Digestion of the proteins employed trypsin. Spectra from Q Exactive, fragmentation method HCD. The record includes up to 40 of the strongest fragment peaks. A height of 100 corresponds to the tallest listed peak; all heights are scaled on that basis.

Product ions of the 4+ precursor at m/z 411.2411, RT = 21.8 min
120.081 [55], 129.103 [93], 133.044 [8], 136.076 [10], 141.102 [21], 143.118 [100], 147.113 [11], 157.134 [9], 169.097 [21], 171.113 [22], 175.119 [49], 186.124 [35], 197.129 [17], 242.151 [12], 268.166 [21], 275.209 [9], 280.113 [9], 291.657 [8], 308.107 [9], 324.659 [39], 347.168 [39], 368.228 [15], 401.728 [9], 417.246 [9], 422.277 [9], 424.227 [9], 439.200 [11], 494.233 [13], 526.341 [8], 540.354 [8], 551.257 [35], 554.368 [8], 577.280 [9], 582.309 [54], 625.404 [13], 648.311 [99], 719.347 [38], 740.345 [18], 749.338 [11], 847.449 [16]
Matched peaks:
120.081 Imm-F
141.102 int. AP-CO
143.118 a2
169.097 int. AP
171.113 b2
175.119 y1
242.151 int. VAA
324.659 y6²⁺
347.168 y3
424.227 y8²⁺
494.233 y4
551.257 y5
554.368 b5
625.404 b6
648.311 y6
719.347 y7
847.449 y8
Call: GIVK(cam)VAAVKAPGFGDR (tentative); else (cam)-GIVKVAAVKAPGFGDR (doubtful)
These differ only in where the modification sits.
Measured neutral mass: 1640.935 Da